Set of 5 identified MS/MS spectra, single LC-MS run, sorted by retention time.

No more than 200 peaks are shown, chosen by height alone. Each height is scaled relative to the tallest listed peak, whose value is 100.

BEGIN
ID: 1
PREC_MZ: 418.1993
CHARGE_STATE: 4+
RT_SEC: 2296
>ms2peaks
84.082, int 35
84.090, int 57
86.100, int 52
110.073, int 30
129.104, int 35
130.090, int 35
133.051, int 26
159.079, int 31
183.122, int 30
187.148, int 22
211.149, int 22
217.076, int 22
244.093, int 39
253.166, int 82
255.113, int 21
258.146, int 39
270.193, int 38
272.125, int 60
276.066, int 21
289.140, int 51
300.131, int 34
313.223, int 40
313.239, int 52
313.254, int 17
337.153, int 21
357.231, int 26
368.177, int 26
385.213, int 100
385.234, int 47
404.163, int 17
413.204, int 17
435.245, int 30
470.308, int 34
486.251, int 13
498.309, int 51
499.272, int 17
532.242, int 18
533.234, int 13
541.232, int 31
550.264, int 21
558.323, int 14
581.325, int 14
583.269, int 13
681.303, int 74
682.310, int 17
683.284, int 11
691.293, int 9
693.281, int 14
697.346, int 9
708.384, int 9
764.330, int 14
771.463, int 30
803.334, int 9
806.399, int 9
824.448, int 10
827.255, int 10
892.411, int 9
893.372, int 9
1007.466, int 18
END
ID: LRDLTDAGM[+15.9949]MDC[+57.0215]KK - 85%; alternatively none of these - 15%
Organism: Helicobacter pylori
Annotated peaks: y(3)+ at 435.245, y(4)+ at 550.264, y(5)+ at 681.303, b(2)+ at 270.193, b(3)+ at 385.213, b(4)+ at 498.309, y(4)-NH3+ at 533.234, b(2)-NH3+ at 253.166, b(6)-NH3+ at 697.346, b(8)-NH3++ at 413.204, a(3)+ at 357.231, a(4)+ at 470.308, internal DAG at 244.093, internal DC[+57.0215]K at 404.163, imm. K-NH3 at 84.082, y(5)+ 13C at 682.310

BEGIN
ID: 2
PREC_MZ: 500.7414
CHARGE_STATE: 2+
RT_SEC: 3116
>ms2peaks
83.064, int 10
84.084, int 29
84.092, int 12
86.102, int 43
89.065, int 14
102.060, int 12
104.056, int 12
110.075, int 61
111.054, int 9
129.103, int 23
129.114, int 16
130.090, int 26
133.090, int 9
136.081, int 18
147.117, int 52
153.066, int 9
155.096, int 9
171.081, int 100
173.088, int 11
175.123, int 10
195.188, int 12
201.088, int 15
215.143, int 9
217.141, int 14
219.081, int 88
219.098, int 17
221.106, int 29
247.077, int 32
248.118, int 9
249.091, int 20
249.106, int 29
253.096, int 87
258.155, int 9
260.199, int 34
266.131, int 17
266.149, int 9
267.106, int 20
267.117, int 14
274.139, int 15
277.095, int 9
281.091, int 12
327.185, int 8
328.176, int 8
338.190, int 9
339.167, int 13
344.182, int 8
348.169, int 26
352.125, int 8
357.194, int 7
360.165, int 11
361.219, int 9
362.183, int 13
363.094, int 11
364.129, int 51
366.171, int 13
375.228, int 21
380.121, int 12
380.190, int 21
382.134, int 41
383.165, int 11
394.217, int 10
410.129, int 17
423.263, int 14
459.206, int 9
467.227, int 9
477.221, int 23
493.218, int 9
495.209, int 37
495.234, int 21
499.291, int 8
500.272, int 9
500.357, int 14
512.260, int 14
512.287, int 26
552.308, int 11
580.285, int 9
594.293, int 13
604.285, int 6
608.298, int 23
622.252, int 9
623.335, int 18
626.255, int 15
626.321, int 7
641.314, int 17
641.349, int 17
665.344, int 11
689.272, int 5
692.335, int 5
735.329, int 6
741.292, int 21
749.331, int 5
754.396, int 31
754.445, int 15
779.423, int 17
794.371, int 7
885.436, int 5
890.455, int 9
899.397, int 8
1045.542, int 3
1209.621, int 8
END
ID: DMLEHDLK - 99%
Organism: Helicobacter pylori
Annotated peaks: y(2)+ at 260.199, y(3)+ at 375.228, y(4)+ at 512.287, y(5)+ at 641.314, y(6)+ at 754.396, y(7)+ at 885.436, b(2)+ at 247.077, b(3)+ at 360.165, b(5)+ at 626.255, b(6)+ at 741.292, y(1)-H2O+ at 129.103, y(1)-NH3+ at 130.090, a(2)+ at 219.081, imm. M at 104.056

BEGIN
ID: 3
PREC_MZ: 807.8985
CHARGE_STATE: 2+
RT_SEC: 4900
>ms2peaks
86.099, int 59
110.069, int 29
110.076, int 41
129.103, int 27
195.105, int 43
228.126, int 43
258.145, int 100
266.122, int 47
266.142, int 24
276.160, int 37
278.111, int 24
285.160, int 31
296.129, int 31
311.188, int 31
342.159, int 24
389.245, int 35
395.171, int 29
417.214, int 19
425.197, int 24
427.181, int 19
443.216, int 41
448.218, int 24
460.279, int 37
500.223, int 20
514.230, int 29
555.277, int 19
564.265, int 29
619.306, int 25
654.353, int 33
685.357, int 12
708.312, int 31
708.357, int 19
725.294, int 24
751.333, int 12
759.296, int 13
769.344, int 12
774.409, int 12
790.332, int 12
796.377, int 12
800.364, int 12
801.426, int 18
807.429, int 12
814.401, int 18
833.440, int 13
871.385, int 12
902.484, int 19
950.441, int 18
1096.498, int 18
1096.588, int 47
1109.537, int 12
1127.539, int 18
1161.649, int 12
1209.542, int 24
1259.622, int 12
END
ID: AGLNYGHTFGHAIEK - 99%
Organism: Helicobacter pylori
Annotated peaks: y(2)+ at 276.160, y(3)+ at 389.245, y(4)+ at 460.279, y(6)+ at 654.353, y(7)+ at 801.426, y(8)+ at 902.484, y(11)+ at 1259.622, b(8)+ at 814.401, y(1)-H2O+ at 129.103, y(2)-H2O+ at 258.145, b(8)-H2O+ at 796.377, b(12)-NH3+ at 1209.542, internal GLN at 285.160, internal FGH at 342.159, internal GLNY at 448.218, imm. L/I at 86.099, imm. H at 110.069

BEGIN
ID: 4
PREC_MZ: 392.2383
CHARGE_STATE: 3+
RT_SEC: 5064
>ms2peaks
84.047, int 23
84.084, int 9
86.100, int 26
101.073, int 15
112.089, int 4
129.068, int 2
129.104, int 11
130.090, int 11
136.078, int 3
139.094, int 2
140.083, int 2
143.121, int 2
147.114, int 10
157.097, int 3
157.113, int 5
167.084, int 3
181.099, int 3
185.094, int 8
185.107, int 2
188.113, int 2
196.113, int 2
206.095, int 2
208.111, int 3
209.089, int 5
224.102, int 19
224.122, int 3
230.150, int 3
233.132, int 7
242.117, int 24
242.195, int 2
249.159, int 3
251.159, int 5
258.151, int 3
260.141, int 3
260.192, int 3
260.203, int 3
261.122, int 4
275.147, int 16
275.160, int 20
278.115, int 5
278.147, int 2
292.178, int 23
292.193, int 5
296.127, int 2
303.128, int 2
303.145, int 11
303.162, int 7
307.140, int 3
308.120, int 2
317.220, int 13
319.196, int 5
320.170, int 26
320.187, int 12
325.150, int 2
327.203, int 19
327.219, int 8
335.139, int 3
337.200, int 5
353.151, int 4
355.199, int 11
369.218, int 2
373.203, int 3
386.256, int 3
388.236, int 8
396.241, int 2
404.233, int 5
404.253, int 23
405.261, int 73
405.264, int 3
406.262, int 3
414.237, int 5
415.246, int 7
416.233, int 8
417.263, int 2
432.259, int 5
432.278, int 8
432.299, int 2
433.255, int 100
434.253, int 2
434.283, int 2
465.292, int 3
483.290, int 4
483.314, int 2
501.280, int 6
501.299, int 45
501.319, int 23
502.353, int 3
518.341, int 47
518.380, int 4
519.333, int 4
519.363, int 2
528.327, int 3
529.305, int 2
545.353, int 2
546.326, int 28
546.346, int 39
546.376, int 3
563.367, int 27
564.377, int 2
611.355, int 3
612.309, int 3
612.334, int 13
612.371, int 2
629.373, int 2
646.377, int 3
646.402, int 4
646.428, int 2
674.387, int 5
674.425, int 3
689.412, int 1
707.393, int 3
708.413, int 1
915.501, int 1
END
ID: RYILQPSGLK - 99%
Organism: Helicobacter pylori
Annotated peaks: y(1)+ at 147.114, y(2)+ at 260.203, y(3)+ at 317.220, y(4)+ at 404.253, y(5)+ at 501.299, y(5)++ at 251.159, y(6)+ at 629.373, b(2)+ at 320.170, b(3)+ at 433.255, b(4)+ at 546.346, b(5)+ at 674.387, b(8)+ at 915.501, y(1)-H2O+ at 129.104, y(5)-H2O+ at 483.290, y(6)-H2O+ at 611.355, y(6)-NH3+ at 612.334, y(9)-NH3++ at 501.280, b(2)-NH3+ at 303.145, b(3)-H2O+ at 415.246, b(3)-NH3+ at 416.233, b(4)-H2O+ at 528.327, b(4)-NH3+ at 529.305, a(2)+ at 292.178, a(3)+ at 405.261, internal PS-CO at 157.097, internal PS-H2O at 167.084, internal PS at 185.094, internal PSG-H2O at 224.102, internal PSG at 242.117, internal PSGL at 355.199, imm. L/I at 86.100, imm. Q at 101.073, imm. R-NH3 at 112.089, imm. Y at 136.078, a(3)+ 13C at 406.262

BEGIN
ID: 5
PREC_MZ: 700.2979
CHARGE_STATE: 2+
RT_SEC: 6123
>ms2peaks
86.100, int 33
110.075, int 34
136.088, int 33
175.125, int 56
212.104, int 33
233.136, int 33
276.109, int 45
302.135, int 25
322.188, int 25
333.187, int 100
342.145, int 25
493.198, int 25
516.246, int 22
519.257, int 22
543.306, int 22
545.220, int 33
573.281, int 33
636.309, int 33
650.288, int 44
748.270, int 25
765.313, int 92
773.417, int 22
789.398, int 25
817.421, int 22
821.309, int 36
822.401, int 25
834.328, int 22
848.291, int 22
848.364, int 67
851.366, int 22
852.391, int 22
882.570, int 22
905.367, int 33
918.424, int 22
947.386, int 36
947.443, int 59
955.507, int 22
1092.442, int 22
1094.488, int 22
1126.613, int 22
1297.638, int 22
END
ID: GAM[+15.9949]IVM[+15.9949]DMADSAR - 90%
Organism: Helicobacter pylori
Annotated peaks: y(3)+ at 333.187, y(5)+ at 519.257, y(6)+ at 650.288, y(7)+ at 765.313, b(3)-CH4SO+ at 212.104

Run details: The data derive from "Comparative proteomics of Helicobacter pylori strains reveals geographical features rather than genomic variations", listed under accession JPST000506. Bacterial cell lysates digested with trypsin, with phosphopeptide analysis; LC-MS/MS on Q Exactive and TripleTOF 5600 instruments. Sample conditions: organism: Helicobacter pylori. The proteins were cleaved with trypsin.